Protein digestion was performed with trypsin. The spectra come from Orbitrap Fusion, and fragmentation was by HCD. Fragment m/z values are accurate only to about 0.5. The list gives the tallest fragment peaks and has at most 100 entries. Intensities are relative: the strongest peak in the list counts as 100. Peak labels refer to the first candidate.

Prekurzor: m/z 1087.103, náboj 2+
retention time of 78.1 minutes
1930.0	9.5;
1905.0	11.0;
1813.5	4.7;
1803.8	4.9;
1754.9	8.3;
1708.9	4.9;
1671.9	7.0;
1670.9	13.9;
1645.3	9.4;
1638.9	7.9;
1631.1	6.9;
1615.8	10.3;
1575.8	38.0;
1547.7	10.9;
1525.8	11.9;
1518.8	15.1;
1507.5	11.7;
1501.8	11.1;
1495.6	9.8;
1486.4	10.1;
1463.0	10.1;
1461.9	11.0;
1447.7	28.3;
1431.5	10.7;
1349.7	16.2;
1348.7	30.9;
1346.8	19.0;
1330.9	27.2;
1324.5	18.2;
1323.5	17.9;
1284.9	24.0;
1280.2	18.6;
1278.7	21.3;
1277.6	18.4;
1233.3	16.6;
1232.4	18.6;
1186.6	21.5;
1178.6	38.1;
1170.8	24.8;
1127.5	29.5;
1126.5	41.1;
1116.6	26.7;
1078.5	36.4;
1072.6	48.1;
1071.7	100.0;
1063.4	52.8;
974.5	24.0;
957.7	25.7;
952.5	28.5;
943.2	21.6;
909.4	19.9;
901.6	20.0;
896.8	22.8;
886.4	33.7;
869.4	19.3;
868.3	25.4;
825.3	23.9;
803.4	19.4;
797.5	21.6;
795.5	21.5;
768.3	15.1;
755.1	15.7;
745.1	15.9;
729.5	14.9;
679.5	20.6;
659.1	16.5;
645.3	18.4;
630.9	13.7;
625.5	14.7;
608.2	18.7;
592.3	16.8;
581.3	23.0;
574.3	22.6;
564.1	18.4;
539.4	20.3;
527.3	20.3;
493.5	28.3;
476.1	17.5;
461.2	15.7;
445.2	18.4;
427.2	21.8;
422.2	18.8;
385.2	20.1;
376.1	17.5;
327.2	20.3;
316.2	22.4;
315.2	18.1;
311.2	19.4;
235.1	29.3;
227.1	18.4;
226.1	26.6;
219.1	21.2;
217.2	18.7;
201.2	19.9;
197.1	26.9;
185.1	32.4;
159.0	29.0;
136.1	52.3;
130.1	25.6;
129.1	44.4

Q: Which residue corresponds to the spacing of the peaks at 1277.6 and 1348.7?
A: A residue mass of 71.0, that of alanine (A), matches the observed gap of 71.1.

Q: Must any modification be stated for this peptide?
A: No.

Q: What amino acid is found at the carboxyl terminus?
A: K = lysine.

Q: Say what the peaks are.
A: 129.1 a2+, 226.1 y2-H2O+, 527.3 y5-NH3+, 581.3 b6-NH3+, 645.3 y6+, 797.5 a9+, 825.3 b9+, 868.3 a10+, 952.5 y19++, 1063.4 y10+, 1078.5 p-H2O++, 1178.6 y11+, 1277.6 y12+, 1348.7 y13+, 1349.7 y13+ isotope, 1447.7 y14+, 1501.8 y15-NH3+, 1518.8 y15+, 1575.8 y16+, 1930.0 b20+

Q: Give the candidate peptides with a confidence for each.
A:
1. GVLTNLGAVAVDTGIFTGRSPK - almost certain

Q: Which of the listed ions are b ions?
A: b9 and b20.